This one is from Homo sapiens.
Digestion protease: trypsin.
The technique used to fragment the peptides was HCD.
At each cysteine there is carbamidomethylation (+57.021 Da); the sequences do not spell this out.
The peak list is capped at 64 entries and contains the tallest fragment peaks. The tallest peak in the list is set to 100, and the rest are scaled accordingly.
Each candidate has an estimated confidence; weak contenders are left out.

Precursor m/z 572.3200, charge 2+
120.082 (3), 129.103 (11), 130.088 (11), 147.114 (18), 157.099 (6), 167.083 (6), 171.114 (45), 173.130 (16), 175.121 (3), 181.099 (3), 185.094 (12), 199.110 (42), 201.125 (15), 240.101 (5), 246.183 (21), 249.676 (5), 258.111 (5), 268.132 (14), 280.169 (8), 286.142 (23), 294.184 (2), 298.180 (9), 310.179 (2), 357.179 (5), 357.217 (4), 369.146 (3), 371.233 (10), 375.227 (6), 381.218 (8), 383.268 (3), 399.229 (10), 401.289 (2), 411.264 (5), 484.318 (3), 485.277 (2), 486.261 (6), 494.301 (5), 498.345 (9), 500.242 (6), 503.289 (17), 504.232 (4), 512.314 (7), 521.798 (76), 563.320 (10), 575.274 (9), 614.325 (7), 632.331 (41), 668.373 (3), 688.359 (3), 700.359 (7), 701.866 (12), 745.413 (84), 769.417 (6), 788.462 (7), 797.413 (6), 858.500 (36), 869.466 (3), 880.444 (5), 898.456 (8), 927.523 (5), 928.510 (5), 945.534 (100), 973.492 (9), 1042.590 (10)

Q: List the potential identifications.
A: TPSLLEQEVK (prob. 99%)

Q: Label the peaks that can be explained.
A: 945.534 -> y8; 745.413 -> y6; 521.798 -> y9 2+; 171.114 -> a2; 199.110 -> b2; 632.331 -> y5; 858.500 -> y7; 286.142 -> b3; 246.183 -> y2; 147.114 -> y1; 503.289 -> y4; 173.130 -> int. SL-CO; 201.125 -> int. SL; 268.132 -> b3-H2O; 185.094 -> int. PS; 130.088 -> y1-NH3; 129.103 -> y1-H2O; 1042.590 -> y9; 563.320 -> prec-H2O 2+; 399.229 -> b4; 371.233 -> a4; 298.180 -> int. PSL; 381.218 -> b4-H2O; 898.456 -> b8; 280.169 -> int. PSL-H2O; 614.325 -> y5-H2O; 512.314 -> b5; 157.099 -> int. PS-CO; 375.227 -> y3; 500.242 -> int. LEQE; 167.083 -> int. PS-H2O; 769.417 -> b7; 486.261 -> y4-NH3; 927.523 -> y8-H2O; 240.101 -> int. EQ-H2O; 258.111 -> int. EQ; 928.510 -> y8-NH3; 411.264 -> int. PSLL; 880.444 -> b8-H2O; 494.301 -> b5-H2O; 357.179 -> int. QEV; 357.217 -> y3-H2O; 181.099 -> b2-H2O; 484.318 -> a5; 485.277 -> y4-H2O